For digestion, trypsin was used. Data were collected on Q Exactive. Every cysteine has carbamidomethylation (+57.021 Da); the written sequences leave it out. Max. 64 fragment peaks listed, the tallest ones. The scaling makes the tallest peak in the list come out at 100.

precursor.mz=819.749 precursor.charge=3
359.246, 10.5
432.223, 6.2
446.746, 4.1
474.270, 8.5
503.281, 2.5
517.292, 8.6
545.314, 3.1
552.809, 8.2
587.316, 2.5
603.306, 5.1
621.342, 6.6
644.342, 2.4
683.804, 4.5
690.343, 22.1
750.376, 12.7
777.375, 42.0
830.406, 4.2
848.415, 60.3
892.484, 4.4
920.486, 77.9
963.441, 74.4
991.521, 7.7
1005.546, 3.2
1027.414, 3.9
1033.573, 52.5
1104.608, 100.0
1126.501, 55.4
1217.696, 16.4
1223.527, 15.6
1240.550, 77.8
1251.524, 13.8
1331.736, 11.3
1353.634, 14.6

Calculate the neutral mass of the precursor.
2456.225 Da. Working: subtract the proton mass 1.00728 from the m/z, then multiply by 3.

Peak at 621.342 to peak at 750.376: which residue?
The spacing of 129.034 matches glutamate (E), whose residue mass is 129.043.

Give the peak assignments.
y3 359.246
y4 474.270
b10^2 517.292
b11^2 552.809
y5 603.306
b6 621.342
y6 690.343
b7 750.376
y7 777.375
y8-18 830.406
y8 848.415
b9 920.486
y9 963.441
b10 1033.573
b11 1104.608
y10 1126.501
b12 1217.696
y11-17 1223.527
y11 1240.550
b13 1331.736
y12 1353.634

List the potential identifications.
1. AGELIHEAVLAINYDASSEDIAR [firm]

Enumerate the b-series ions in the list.
b6, b7, b9, b10, b11, b12 and b13.